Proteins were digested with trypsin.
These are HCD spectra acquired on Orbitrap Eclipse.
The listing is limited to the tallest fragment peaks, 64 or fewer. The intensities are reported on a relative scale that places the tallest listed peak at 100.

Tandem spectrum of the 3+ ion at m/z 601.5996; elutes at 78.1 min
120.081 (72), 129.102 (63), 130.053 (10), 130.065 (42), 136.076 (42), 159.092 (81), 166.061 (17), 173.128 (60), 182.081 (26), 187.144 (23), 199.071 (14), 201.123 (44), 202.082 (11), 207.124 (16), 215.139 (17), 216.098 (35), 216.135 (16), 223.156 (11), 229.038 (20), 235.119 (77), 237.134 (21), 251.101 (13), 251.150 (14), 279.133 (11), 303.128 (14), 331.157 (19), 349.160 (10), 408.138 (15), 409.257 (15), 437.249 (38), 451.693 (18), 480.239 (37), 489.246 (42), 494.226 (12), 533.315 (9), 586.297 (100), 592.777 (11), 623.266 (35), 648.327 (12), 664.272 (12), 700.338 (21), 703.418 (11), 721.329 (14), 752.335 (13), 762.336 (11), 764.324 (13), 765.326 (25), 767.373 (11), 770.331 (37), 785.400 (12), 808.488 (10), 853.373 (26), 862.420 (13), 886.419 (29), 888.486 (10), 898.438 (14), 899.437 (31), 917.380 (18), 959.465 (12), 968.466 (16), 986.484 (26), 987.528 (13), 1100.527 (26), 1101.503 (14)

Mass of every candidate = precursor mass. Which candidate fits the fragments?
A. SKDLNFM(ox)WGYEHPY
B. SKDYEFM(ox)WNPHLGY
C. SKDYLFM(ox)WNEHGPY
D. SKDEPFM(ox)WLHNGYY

B, that is, SKDYEFM(ox)WNPHLGY.

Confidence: 99%
Annotation: y5 586.297 | immonium W 159.092 | immonium F 120.081 | y4 489.246 | immonium Y 136.076 | b6 770.331 | b5 623.266 | y7 886.419 | b7-64 853.373 | y1 182.081 | y6 700.338 | b3 331.157 | b7 917.380 | b2 216.135 | internal-DYE 408.138 | b5-18(2+) 303.128 | b6-18 752.335 | b4 494.226 | internal-NPH 349.160